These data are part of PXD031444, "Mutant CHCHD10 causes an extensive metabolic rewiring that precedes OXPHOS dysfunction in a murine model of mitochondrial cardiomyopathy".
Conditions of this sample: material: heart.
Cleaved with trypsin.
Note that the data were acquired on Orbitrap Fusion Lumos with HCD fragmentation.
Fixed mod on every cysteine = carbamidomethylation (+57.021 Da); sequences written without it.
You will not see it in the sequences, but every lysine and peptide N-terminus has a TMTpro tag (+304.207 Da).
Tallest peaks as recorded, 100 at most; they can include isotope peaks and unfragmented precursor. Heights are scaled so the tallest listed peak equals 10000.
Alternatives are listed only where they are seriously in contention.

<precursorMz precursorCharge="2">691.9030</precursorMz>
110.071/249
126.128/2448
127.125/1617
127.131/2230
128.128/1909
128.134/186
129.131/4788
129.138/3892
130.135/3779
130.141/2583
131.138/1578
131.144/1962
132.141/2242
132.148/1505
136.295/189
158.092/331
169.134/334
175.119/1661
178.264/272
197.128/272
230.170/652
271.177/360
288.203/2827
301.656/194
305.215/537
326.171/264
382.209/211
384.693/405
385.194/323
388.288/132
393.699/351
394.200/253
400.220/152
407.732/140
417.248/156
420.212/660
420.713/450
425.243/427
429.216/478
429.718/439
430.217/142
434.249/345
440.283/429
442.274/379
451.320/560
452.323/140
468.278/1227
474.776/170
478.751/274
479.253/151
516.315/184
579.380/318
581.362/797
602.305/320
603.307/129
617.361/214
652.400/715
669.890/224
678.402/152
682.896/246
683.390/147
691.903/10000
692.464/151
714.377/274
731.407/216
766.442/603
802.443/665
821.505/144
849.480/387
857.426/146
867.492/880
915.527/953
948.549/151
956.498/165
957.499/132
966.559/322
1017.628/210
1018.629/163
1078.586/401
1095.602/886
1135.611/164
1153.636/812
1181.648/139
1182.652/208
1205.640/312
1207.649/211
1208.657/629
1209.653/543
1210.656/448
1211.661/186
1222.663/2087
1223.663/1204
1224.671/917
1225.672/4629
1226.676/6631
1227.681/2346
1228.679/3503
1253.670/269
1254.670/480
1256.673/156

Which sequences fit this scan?
YIANTVELR
Est. probability: 99%

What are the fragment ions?
175.119 y1 | 288.203 y2 | 417.248 y3 | 516.315 y4 | 617.361 y5 | 731.407 y6 | 802.443 y7 | 915.527 y8 | 468.278 b1 | 581.362 b2 | 652.400 b3 | 766.442 b4 | 867.492 b5 | 966.559 b6 | 1095.602 b7 | 158.092 y1-NH3 | 271.177 y2-NH3 | 400.220 y3-NH3 | 714.377 y6-NH3 | 849.480 b5-H2O | 948.549 b6-H2O | 440.283 a1 | 682.896 parent-H2O++ | 691.903 parent++ | 305.215 whole tag | 126.128 reporter ion | 127.125 reporter ion | 127.131 reporter ion | 128.128 reporter ion | 128.134 reporter ion | 129.131 reporter ion | 129.138 reporter ion | 130.135 reporter ion | 130.141 reporter ion | 131.138 reporter ion | 131.144 reporter ion | 132.141 reporter ion | 132.148 reporter ion

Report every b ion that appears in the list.
b1, b2, b3, b4, b5, b6 and b7.